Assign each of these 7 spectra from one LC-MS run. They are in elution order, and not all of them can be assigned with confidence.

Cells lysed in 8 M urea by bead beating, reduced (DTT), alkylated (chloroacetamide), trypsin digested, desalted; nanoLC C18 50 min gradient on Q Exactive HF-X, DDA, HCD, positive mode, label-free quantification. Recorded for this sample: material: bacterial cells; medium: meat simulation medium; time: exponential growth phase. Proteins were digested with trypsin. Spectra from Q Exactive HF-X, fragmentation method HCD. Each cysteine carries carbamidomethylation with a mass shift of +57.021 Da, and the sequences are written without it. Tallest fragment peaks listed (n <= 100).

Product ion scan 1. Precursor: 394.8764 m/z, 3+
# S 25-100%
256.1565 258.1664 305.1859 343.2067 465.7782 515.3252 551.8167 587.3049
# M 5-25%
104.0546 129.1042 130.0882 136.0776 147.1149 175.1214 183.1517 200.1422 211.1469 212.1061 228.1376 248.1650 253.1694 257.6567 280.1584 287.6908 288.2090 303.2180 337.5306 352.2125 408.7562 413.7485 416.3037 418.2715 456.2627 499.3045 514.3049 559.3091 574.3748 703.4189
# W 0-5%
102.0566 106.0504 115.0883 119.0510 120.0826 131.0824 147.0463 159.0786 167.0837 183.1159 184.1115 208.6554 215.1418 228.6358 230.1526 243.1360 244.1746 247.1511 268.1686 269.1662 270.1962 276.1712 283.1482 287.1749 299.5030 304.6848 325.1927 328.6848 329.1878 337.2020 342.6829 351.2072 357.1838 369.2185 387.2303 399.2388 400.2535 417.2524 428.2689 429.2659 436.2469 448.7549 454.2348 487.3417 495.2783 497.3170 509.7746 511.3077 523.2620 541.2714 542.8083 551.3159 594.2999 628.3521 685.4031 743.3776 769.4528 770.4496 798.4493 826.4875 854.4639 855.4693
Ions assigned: 175.1214: y1 | 288.2090: y2 | 417.2524: y3 | 514.3049: y4 | 257.6567: y4++ | 628.3521: y5 | 743.3776: y6 | 509.7746: y8++ | 270.1962: y2-H2O | 399.2388: y3-H2O | 283.1482: a2 | 102.0566: E immonium | 120.0826: F immonium | 136.0776: Y immonium
Peptide candidates:
1. YFKDNPELR via the M+1 peak [highly likely]
Modified residues: none
Monoisotopic mass: 1180.5877 Da
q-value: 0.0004

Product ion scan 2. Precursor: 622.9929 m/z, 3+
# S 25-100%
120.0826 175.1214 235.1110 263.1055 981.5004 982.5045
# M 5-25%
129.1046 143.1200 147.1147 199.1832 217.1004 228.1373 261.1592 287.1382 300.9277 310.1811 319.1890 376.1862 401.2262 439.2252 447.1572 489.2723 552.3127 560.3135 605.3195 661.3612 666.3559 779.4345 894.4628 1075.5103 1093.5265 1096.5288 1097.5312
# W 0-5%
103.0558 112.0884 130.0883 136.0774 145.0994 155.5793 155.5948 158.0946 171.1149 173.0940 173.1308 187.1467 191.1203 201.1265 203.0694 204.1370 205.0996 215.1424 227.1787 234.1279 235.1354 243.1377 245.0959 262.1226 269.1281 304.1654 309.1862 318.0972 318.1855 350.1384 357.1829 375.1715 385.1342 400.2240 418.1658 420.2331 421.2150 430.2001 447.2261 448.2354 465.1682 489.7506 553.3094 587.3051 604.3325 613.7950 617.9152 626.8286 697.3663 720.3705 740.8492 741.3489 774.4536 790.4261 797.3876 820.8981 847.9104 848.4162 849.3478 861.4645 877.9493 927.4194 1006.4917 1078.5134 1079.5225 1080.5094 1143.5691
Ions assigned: 147.1147: y1 | 204.1370: y2 | 261.1592: y3 | 376.1862: y4 | 489.2723: y5 | 560.3135: y6 | 661.3612: y7 | 774.4536: y8 | 1143.5691: y13 | 697.3663: y15++ | 820.8981: y17++ | 227.1787: b2 | 1006.4917: b10 | 1093.5265: b11 | 129.1046: y1-H2O | 130.0883: y1-NH3 | 1075.5103: b11-H2O | 199.1832: a2
Peptide candidates:
1. LISCHLGN[Ammonia-loss]GASITAIDGGK [about even]

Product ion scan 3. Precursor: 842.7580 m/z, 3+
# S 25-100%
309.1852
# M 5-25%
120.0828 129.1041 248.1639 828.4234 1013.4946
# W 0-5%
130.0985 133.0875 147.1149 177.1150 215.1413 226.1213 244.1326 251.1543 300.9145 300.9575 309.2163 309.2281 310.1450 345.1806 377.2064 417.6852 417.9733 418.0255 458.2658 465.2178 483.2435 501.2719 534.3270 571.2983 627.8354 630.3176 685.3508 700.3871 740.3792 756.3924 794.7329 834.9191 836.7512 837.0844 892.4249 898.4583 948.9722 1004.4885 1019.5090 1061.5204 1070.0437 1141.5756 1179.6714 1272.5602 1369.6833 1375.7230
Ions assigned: 147.1149: y1 | 248.1639: y2 | 377.2064: y3 | 740.3792: y6 | 898.4583: y8 | 1013.4946: y9 | 1141.5756: y10 | 571.2983: y10++ | 627.8354: y11++ | 1369.6833: y12 | 685.3508: y12++ | 834.9191: y15++ | 892.4249: y16++ | 948.9722: y17++ | 1070.0437: y19++ | 756.3924: y20+++ | 794.7329: y21+++ | 501.2719: b4 | 630.3176: b5 | 1272.5602: b11 | 129.1041: y1-H2O | 1004.4885: y18-H2O++ | 1061.5204: y19-NH3++ | 836.7512: parent-H2O+++ | 837.0844: parent-NH3+++
Peptide candidates:
1. [Carbamyl]-TDKIEIDNNADLKDGTYSLETK [more likely than not]

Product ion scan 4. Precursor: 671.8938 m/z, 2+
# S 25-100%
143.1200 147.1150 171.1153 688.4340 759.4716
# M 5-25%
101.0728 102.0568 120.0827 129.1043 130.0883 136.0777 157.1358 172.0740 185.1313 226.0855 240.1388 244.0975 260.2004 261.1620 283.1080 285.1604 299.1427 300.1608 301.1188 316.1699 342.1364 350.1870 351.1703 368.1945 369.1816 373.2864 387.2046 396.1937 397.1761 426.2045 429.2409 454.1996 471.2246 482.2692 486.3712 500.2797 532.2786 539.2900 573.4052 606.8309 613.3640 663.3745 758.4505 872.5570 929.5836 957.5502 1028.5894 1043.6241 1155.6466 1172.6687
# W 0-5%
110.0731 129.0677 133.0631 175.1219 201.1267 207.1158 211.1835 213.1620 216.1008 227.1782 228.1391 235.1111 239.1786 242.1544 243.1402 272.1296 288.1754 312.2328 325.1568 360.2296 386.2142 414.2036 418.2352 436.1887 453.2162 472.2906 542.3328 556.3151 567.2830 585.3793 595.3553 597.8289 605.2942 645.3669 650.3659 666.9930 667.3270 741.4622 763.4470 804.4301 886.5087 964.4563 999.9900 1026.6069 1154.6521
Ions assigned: 147.1150: y1 | 260.2004: y2 | 373.2864: y3 | 486.3712: y4 | 573.4052: y5 | 688.4340: y6 | 759.4716: y7 | 872.5570: y8 | 929.5836: y9 | 1043.6241: y10 | 1172.6687: y11 | 171.1153: b2 | 300.1608: b3 | 414.2036: b4 | 471.2246: b5 | 129.1043: y1-H2O | 130.0883: y1-NH3 | 741.4622: y7-H2O | 1026.6069: y10-NH3 | 1154.6521: y11-H2O | 1155.6466: y11-NH3 | 396.1937: b4-H2O | 397.1761: b4-NH3 | 453.2162: b5-H2O | 454.1996: b5-NH3 | 567.2830: b6-NH3 | 143.1200: a2 | 663.3745: parent-NH3++ | 157.1358: int. IA-CO | 172.0740: int. NG | 185.1313: int. IA | 201.1267: int. SI | 216.1008: int. EN-CO | 226.0855: int. EN-H2O | 227.1782: int. IL | 242.1544: int. GIA | 244.0975: int. EN | 283.1080: int. ENG-H2O | 285.1604: int. NGI | 301.1188: int. ENG | 429.2409: int. N[Deamidated]SIL | 102.0568: E immonium
Peptide candidates:
1. GIENGIAN[Deamidated]SILIK [almost certain]
Modified residues: deamidation on N8
Monoisotopic mass: 1341.7504 Da
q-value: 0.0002

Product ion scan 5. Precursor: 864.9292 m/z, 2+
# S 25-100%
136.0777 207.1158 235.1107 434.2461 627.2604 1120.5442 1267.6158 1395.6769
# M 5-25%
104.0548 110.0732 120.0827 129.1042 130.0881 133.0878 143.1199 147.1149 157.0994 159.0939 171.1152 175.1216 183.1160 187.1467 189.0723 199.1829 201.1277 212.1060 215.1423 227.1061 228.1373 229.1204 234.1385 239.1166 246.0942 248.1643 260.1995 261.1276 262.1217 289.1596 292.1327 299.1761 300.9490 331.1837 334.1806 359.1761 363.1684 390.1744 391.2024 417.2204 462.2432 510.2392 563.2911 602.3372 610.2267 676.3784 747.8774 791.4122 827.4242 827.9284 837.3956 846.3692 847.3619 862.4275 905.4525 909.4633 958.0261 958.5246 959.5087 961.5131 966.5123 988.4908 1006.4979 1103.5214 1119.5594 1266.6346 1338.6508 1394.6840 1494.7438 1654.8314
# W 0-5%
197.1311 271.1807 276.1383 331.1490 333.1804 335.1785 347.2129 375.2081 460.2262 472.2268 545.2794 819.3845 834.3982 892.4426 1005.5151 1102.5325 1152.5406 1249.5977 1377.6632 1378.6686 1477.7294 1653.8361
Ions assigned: 147.1149: y1 | 248.1643: y2 | 434.2461: y3 | 563.2911: y4 | 676.3784: y5 | 791.4122: y6 | 905.4525: y7 | 1006.4979: y8 | 1120.5442: y9 | 1267.6158: y10 | 1338.6508: y11 | 1395.6769: y12 | 1494.7438: y13 | 747.8774: y13++ | 235.1107: b2 | 334.1806: b3 | 391.2024: b4 | 462.2432: b5 | 129.1042: y1-H2O | 130.0881: y1-NH3 | 417.2204: y3-NH3 | 545.2794: y4-H2O | 988.4908: y8-H2O | 1102.5325: y9-H2O | 1103.5214: y9-NH3 | 1249.5977: y10-H2O | 1377.6632: y12-H2O | 1477.7294: y13-NH3 | 207.1158: a2 | 143.1199: int. AV-CO | 157.0994: int. VG | 171.1152: int. AV | 201.1277: int. N[Deamidated]L-CO | 228.1373: int. AVG | 229.1204: int. N[Deamidated]L | 262.1217: int. FN | 276.1383: int. GAF | 299.1761: int. AVGA | 375.2081: int. VGAF | 120.0827: F immonium | 136.0777: Y immonium | 159.0939: W immonium | 1378.6686: y12-H2O isotope
Peptide candidates:
1. YAVGAFNTNN[Deamidated]LEWTK [more likely than not]
2. YAVGAFNTN[Deamidated]NLEWTK [less likely]
Localization is not certain.

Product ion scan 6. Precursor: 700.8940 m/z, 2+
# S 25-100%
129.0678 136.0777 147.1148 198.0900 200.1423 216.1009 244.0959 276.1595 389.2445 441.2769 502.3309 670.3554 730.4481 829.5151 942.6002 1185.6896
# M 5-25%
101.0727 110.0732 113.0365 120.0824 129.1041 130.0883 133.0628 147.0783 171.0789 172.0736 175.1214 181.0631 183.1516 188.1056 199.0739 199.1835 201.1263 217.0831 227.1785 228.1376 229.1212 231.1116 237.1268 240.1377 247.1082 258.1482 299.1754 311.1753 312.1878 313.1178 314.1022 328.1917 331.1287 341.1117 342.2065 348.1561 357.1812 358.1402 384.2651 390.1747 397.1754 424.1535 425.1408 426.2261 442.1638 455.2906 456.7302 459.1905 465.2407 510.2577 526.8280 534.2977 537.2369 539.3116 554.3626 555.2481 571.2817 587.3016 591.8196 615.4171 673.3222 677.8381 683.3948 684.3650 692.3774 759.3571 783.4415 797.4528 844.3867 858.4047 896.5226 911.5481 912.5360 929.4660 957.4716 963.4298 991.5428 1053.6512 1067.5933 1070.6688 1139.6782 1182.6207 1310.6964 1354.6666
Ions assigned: 147.1148: y1 | 276.1595: y2 | 389.2445: y3 | 502.3309: y4 | 615.4171: y5 | 730.4481: y6 | 829.5151: y7 | 942.6002: y8 | 1070.6688: y9 | 1185.6896: y10 | 216.1009: b2 | 331.1287: b3 | 459.1905: b4 | 129.1041: y1-H2O | 130.0883: y1-NH3 | 258.1482: y2-H2O | 526.8280: y9-H2O++ | 198.0900: b2-H2O | 199.0739: b2-NH3 | 313.1178: b3-H2O | 314.1022: b3-NH3 | 442.1638: b4-NH3 | 555.2481: b5-NH3 | 188.1056: a2 | 692.3774: parent-NH3++ | 199.1835: int. II-CO | 201.1263: int. DI-CO | 227.1785: int. II | 229.1212: int. DI | 244.0959: int. N[Deamidated]Q | 328.1917: int. IVD | 342.2065: int. DII | 357.1812: int. N[Deamidated]QI | 358.1402: int. NN[Deamidated]Q | 441.2769: int. IVDI | 455.2906: int. DIII | 101.0727: Q immonium
Peptide candidates:
1. TNN[Deamidated]QIVDIIIEK [almost certain]
Modified residues: deamidation on N3
Monoisotopic mass: 1399.7559 Da

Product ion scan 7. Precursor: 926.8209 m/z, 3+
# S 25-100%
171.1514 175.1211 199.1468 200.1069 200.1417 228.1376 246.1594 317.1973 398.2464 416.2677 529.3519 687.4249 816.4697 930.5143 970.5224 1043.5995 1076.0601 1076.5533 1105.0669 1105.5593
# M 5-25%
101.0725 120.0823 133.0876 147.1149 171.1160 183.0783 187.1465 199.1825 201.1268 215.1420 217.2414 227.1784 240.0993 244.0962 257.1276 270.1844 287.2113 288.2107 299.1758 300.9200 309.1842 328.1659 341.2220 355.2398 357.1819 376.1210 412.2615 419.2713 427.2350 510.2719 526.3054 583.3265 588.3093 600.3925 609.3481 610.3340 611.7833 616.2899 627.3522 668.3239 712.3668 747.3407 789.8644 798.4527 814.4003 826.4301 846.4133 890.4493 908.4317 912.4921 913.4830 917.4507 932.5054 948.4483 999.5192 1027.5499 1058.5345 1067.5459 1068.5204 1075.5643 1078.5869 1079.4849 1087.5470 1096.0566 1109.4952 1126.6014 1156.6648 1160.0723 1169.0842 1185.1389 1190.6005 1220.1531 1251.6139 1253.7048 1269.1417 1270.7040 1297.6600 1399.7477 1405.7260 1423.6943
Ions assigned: 175.1211: y1 | 246.1594: y2 | 317.1973: y3 | 416.2677: y4 | 529.3519: y5 | 600.3925: y6 | 687.4249: y7 | 816.4697: y8 | 930.5143: y9 | 1043.5995: y10 | 712.3668: y13++ | 826.4301: y15++ | 890.4493: y17++ | 999.5192: y19++ | 1076.5533: y21++ | 199.1468: b2 | 270.1844: b3 | 398.2464: b4 | 526.3054: b5 | 627.3522: b6 | 798.4527: y8-H2O | 912.4921: y9-H2O | 913.4830: y9-NH3 | 1253.7048: y12-NH3 | 1405.7260: y13-H2O | 1067.5459: y21-H2O++ | 609.3481: b6-H2O | 610.3340: b6-NH3 | 171.1514: a2 | 171.1160: int. VA | 199.1825: int. LL-CO | 200.1069: int. AQ | 200.1417: int. NL-CO | 227.1784: int. LL | 228.1376: int. NL | 244.0962: int. NE | 257.1276: int. QQ | 299.1758: int. VAQ | 328.1659: int. AQQ | 341.2220: int. NLL | 355.2398: int. ALVA | 357.1819: int. LNE | 427.2350: int. VAQQ | 101.0725: Q immonium | 120.0823: F immonium
Peptide candidates:
1. VVAQQTPGFAGADLENLLNESALVAAR, carrying an aluminium ion in place of three protons (+23.958 Da) at an undetermined site [highly likely]